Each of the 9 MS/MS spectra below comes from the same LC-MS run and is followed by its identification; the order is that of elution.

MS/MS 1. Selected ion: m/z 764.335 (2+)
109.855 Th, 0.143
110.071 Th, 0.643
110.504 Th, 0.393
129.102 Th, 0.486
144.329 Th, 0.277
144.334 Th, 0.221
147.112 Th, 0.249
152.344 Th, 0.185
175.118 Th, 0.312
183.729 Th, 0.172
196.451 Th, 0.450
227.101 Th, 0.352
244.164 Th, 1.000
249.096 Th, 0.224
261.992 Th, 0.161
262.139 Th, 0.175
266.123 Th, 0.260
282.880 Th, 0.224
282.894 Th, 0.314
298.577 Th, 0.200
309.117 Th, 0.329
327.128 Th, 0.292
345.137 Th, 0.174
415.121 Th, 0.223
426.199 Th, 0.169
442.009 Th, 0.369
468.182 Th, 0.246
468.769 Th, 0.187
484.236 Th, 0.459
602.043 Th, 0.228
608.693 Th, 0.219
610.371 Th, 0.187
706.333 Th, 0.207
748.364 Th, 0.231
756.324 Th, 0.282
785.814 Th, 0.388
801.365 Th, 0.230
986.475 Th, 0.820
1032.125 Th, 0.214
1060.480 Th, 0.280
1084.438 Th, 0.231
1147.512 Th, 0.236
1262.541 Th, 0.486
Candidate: HQDSPTDGEVEASR
Estimated confidence: 90%
Next best: none found
PTMs: none | Calculated monoisotopic mass: 1526.6597 Da
What each peak is: 110.071: imm. H | 175.118: y1 | 249.096: b2-NH3 | 266.123: b2 | 468.182: b4 | 1060.480: y10 | 1147.512: y11 | 1262.541: y12

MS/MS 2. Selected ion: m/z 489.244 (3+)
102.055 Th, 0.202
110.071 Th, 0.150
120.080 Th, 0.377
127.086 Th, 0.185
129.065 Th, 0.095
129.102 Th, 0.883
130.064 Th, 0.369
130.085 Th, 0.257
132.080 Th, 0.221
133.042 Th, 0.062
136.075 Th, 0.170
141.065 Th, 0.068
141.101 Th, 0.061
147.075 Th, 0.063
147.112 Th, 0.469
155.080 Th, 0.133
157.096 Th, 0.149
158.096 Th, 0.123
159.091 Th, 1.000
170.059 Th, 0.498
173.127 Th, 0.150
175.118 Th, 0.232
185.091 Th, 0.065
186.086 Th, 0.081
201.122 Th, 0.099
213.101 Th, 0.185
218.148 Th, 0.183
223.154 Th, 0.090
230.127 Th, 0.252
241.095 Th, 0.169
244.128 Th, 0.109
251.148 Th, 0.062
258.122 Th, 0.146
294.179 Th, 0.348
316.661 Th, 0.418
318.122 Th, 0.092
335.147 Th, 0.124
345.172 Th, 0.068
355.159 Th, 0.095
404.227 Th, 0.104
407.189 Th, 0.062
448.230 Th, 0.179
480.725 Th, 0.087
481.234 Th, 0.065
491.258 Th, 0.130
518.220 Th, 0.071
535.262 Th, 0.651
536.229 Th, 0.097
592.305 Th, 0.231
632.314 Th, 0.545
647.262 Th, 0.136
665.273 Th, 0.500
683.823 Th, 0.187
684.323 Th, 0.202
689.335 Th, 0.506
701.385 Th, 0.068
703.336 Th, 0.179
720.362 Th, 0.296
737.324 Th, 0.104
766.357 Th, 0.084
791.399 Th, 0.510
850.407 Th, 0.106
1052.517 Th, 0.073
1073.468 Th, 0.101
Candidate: VGGAEGTKLDEDFK
Estimated confidence: 90%
Next best: none found
PTMs: none | Calculated monoisotopic mass: 1464.7096 Da
What each peak is: 102.055: imm. E | 120.080: imm. F | 129.102: a2 | 130.085: y1-NH3 | 147.112: y1 | 157.096: b2 | 186.086: int(GGA) | 294.179: y2 | 683.823: y13++ | 684.323: y13++ M+1 | 766.357: y6 | 1052.517: y9

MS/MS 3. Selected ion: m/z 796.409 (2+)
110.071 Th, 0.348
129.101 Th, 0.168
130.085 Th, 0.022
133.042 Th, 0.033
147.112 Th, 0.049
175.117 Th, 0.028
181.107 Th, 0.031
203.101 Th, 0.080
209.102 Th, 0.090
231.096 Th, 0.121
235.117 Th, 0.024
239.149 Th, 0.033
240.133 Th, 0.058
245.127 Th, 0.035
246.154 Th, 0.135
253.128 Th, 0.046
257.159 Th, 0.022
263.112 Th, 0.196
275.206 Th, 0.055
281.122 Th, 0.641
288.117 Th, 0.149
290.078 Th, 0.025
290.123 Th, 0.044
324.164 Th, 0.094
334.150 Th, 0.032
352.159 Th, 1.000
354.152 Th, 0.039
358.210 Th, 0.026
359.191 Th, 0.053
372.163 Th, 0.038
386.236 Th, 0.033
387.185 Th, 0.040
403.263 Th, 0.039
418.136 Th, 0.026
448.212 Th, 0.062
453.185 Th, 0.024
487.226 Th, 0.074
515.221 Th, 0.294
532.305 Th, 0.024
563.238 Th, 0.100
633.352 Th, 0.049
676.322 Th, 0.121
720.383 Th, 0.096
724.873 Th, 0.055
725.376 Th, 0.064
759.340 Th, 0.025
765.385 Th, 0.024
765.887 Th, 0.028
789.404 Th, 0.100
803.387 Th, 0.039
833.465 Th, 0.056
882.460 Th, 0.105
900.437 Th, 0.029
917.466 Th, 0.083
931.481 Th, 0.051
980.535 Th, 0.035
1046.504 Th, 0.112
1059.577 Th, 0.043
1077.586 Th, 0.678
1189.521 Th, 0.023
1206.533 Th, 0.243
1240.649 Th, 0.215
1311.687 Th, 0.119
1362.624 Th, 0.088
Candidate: (+42.01)-THAYPFLSTEQKK
Estimated confidence: 99%
Next best: none found
PTMs: acetylation on the N-terminus | Calculated monoisotopic mass: 1590.8042 Da
What each peak is: 110.071: imm. H | 129.101: y1-H2O | 130.085: y1-NH3 | 147.112: y1 | 181.107: int(HA-CO) | 209.102: int(HA) | 245.127: int(PF) | 253.128: a2 | 257.159: int(QK) | 263.112: b2-H2O | 275.206: y2 | 281.122: b2 | 324.164: a3 | 334.150: b3-H2O | 352.159: b3 | 358.210: int(PFL) | 372.163: int(HAY) | 386.236: y3-NH3 | 403.263: y3 | 487.226: a4 | 515.221: b4 | 532.305: y4 | 633.352: y5 | 720.383: y6 | 724.873: y12++ | 725.376: y12++ M+1 | 759.340: b6 | 833.465: y7 | 980.535: y8 | 1059.577: y9-H2O | 1077.586: y9 | 1240.649: y10 | 1311.687: y11
Likely also present: TEGVC(+57.02)EQLIDSDAR [z=2] - 175.117: y1 | 231.096: b2 | 246.154: y2 | 288.117: b3 | 387.185: b4 | 448.212: y4 | 563.238: y5 | 676.322: y6 | 789.404: y7 | 917.466: y8 | 1046.504: y9 | 1206.533: y10 | 1362.624: y12

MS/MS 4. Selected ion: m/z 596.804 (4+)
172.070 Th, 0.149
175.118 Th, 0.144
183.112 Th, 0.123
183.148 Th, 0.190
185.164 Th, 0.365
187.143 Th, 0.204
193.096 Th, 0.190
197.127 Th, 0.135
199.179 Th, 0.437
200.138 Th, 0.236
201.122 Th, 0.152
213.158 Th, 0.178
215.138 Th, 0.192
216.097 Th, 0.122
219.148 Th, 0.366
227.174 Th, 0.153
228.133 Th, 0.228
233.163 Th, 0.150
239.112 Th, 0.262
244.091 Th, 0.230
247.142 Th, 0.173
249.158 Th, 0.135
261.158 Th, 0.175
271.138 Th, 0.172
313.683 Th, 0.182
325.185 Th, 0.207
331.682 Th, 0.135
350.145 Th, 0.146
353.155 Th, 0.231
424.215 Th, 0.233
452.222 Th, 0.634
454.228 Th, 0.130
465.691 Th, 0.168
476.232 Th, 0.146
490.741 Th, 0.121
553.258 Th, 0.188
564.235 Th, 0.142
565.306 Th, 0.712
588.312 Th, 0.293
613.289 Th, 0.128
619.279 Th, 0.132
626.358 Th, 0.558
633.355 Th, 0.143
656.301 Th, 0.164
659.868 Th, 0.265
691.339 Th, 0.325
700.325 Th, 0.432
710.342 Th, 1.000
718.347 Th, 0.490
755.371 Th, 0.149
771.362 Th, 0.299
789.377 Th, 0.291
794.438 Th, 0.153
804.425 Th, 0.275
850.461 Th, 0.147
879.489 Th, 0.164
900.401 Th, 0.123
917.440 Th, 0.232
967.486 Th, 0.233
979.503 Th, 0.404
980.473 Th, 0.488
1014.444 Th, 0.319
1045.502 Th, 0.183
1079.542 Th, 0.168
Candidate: VSRYPDAQQLFVGNVPHDVDK
Estimated confidence: 90%
Next best: none found
PTMs: none | Calculated monoisotopic mass: 2383.1921 Da
What each peak is: 271.138: int(VGN) | 350.145: int(PHD) | 476.232: y4 | 490.741: y9++ | 564.235: int(PHDVD) | 613.289: y5 | 710.342: y6 | 718.347: b6 | 789.377: b7 | 917.440: b8 | 980.473: y9 | 1045.502: b9 | 1079.542: y10

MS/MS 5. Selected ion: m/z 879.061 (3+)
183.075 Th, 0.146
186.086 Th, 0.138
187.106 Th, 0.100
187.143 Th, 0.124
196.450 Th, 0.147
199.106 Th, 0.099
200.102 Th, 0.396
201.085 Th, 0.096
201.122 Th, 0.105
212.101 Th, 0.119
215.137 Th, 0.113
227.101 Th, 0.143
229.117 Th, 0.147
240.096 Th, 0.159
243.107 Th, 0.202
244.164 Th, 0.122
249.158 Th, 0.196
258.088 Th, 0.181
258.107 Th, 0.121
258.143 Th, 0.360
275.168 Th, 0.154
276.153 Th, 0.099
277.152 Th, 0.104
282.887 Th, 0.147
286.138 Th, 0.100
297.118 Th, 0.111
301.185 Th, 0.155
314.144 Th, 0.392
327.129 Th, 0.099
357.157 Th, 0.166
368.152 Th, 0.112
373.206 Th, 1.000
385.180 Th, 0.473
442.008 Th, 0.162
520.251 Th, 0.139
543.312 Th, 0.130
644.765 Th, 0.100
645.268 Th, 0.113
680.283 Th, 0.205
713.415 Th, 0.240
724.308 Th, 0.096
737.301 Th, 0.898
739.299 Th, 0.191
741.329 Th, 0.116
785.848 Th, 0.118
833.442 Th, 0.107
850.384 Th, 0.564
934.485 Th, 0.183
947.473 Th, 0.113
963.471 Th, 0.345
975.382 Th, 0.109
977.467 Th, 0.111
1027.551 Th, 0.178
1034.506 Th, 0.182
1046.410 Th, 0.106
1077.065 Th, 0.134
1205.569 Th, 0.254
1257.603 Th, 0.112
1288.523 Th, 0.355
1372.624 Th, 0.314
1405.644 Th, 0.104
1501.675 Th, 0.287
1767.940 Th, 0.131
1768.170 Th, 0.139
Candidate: AQNAPC(+57.02)VTEC(+57.02)VEAGNALLGC(+57.02)NMQK
Estimated confidence: 99%
Next best: none found
PTMs: carbamidomethylation on C6, carbamidomethylation on C10 and carbamidomethylation on C20 | Calculated monoisotopic mass: 2634.1659 Da
What each peak is: 183.075: b2-NH3 | 200.102: b2 | 240.096: int(EAG-H2O) | 243.107: int(AGN) | 258.107: int(EAG) | 258.143: y2-NH3 | 275.168: y2 | 297.118: b3-NH3 | 314.144: b3 | 357.157: int(PC(+57.02)V) | 368.152: b4-NH3 | 385.180: b4 | 520.251: y4 | 680.283: y5 | 724.308: b7-NH3 | 737.301: y6 | 741.329: b7 | 850.384: y7 | 963.471: y8 | 1034.506: y9 | 1205.569: y11 | 1405.644: y13
Likely also present: SAVEDDDAGWGLGIPEK [z=2] - 276.153: y2 | 373.206: y3 | 543.312: y5 | 713.415: y7 | 1027.551: y10 | 1257.603: y12 | 1372.624: y13 | 1501.675: y14

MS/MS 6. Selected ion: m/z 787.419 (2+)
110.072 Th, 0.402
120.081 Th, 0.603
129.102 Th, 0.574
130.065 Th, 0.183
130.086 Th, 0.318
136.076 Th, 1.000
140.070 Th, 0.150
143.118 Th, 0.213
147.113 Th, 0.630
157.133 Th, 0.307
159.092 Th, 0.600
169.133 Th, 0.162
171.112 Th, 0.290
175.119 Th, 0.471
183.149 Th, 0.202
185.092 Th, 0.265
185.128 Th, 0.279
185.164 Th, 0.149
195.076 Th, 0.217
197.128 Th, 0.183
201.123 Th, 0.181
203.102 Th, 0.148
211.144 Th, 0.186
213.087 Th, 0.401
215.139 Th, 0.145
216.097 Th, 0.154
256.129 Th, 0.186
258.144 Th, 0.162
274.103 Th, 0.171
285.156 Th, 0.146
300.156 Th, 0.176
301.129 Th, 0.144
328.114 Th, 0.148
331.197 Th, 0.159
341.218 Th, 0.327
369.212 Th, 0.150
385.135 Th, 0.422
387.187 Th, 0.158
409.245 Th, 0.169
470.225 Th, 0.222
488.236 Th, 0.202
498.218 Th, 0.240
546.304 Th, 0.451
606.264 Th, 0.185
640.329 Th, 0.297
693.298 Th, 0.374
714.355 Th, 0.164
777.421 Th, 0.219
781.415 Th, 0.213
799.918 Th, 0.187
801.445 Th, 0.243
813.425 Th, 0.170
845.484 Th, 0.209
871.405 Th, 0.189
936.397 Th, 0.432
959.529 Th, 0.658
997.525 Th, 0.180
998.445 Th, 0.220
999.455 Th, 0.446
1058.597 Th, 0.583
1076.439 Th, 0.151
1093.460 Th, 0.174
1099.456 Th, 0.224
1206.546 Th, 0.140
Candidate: ETDGLVNSLVHYVK
Estimated confidence: 90%
Next best: none found
PTMs: none | Calculated monoisotopic mass: 1572.8148 Da
What each peak is: 110.072: imm. H | 129.102: y1-H2O | 130.086: y1-NH3 | 136.076: imm. Y | 147.113: y1 | 203.102: a2 | 213.087: b2-H2O | 274.103: int(TDG) | 328.114: b3-H2O | 385.135: b4-H2O | 387.187: int(TDGL) | 409.245: y3 | 498.218: b5-H2O | 546.304: y4 | 714.355: b13++ | 845.484: y7 | 959.529: y8 | 1058.597: y9
Likely also present: TGPLIQEMWDQEK [z=2] - 256.129: b3 | 369.212: b4 | 1093.460: y8 | 1206.546: y9

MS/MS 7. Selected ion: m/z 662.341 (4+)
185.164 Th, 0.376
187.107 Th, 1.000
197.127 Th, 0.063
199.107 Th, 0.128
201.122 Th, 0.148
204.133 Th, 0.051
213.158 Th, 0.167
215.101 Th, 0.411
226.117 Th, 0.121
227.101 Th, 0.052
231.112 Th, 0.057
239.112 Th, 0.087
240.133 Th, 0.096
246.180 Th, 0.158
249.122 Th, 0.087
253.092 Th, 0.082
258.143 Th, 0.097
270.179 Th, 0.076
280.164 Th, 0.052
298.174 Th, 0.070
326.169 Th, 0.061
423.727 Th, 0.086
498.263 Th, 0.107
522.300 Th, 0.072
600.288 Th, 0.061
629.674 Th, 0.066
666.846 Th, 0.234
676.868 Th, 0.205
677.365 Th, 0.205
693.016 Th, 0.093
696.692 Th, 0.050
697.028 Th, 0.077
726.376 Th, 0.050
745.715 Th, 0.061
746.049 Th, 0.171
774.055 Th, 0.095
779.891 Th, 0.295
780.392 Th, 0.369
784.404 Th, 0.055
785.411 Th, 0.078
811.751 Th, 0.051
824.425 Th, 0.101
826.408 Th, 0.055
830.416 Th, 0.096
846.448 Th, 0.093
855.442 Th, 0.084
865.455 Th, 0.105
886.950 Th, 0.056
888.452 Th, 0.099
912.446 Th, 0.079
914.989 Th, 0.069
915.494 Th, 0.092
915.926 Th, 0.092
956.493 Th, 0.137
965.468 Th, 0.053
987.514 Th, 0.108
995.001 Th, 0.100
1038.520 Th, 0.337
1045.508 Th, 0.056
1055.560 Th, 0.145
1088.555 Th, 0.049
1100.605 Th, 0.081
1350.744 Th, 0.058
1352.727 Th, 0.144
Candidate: DVLGSVSC(+57.02)VNQHHLLVNYLHDVK
Estimated confidence: 99%
Next best: none found
PTMs: carbamidomethylation on C8 | Calculated monoisotopic mass: 2645.3384 Da
What each peak is: 187.107: a2 | 215.101: b2 | 240.133: int(LGS-H2O) | 246.180: y2 | 258.143: int(LGS) | 270.179: int(VLG) | 498.263: y4 | 830.416: b15++ | 865.455: y14++ | 888.452: y7 | 914.989: y15++ | 915.494: y15++ M+1 | 987.514: y8 | 995.001: y16++ | 1038.520: y17++ | 1100.605: y9 | 1350.744: y11

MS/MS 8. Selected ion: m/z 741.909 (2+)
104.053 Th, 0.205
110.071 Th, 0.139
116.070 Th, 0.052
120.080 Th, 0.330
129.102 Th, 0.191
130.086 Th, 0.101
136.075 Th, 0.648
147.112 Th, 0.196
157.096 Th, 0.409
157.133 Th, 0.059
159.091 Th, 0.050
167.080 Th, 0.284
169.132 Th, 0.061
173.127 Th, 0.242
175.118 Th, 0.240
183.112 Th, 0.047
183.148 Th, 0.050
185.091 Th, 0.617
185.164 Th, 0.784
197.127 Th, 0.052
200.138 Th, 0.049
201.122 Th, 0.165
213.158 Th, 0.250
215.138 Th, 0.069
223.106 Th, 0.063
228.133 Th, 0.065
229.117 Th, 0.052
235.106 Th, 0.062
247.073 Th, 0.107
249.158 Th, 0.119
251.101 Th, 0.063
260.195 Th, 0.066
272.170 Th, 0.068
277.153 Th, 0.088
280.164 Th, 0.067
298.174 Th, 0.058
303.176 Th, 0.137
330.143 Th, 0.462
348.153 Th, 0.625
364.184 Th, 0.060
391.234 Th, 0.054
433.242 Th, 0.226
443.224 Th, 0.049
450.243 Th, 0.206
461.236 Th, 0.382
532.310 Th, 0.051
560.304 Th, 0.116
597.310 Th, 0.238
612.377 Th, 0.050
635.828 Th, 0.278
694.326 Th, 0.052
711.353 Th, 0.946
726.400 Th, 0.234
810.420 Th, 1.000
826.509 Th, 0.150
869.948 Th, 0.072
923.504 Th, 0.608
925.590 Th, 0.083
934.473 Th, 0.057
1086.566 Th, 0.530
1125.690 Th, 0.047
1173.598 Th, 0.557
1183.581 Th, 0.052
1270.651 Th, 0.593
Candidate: LVPSYLVNFFGAR
Estimated confidence: 99%
Next best: none found
PTMs: none | Calculated monoisotopic mass: 1481.8031 Da
What each peak is: 120.080: imm. F | 136.075: imm. Y | 157.096: int(PS-CO) | 167.080: int(PS-H2O) | 169.132: int(VP-CO) | 175.118: y1 | 185.091: int(PS) | 185.164: a2 | 197.127: int(VP) | 213.158: b2 | 223.106: int(SY-CO) | 249.158: int(YL-CO) | 251.101: int(SY) | 277.153: int(YL) | 303.176: y3 | 330.143: int(PSY-H2O) | 348.153: int(PSY) | 364.184: int(SYL) | 450.243: y4 | 461.236: int(PSYL) | 532.310: a5 | 560.304: b5 | 597.310: y5 | 635.828: y11++ | 694.326: y6-NH3 | 711.353: y6 | 810.420: y7 | 923.504: y8 | 1086.566: y9 | 1173.598: y10 | 1270.651: y11

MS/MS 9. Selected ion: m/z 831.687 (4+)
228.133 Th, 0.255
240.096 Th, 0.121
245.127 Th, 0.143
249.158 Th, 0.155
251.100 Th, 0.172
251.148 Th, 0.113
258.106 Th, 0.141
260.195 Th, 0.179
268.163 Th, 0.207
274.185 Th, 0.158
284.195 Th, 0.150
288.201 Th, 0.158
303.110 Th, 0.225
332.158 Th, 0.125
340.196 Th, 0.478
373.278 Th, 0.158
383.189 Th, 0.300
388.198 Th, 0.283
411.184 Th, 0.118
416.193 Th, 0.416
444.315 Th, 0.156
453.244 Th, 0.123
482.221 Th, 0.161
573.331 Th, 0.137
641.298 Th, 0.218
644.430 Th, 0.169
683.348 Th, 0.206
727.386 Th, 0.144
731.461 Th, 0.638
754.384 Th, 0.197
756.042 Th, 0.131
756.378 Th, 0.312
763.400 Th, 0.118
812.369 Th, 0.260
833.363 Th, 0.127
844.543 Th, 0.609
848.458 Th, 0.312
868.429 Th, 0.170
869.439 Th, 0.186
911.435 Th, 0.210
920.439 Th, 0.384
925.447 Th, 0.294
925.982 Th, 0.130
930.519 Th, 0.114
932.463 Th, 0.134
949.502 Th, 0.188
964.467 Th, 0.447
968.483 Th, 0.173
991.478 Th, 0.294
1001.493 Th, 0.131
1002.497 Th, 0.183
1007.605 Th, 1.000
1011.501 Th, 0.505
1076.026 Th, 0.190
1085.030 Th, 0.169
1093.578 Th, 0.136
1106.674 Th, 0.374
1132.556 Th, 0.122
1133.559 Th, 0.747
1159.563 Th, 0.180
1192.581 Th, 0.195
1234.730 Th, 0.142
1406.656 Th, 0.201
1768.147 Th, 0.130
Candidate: LGGGMPGLGQGPPTDAPAVDTAEQVYISSLALLK
Estimated confidence: 90%
Next best: none found
PTMs: none | Calculated monoisotopic mass: 3322.7119 Da
What each peak is: 228.133: b3 | 260.195: y2 | 268.163: int(PGL) | 303.110: int(GGGM) | 373.278: y3 | 383.189: int(PAVD) | 388.198: a5 | 411.184: int(PPTD) | 416.193: b5 | 444.315: y4 | 453.244: int(PGLGQ) | 482.221: int(PPTDA) | 644.430: y6 | 683.348: b8 | 731.461: y7 | 844.543: y8 | 868.429: b10 | 869.439: b10 M+1 | 925.447: b11 | 1007.605: y9 | 1106.674: y10 | 1234.730: y11 | 1406.656: b16

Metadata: The sample under study is from Sparus aurata. Recorded for this sample: material: skin mucus; treatment: hypoxia. Protease used: trypsin. Acquired on Q Exactive.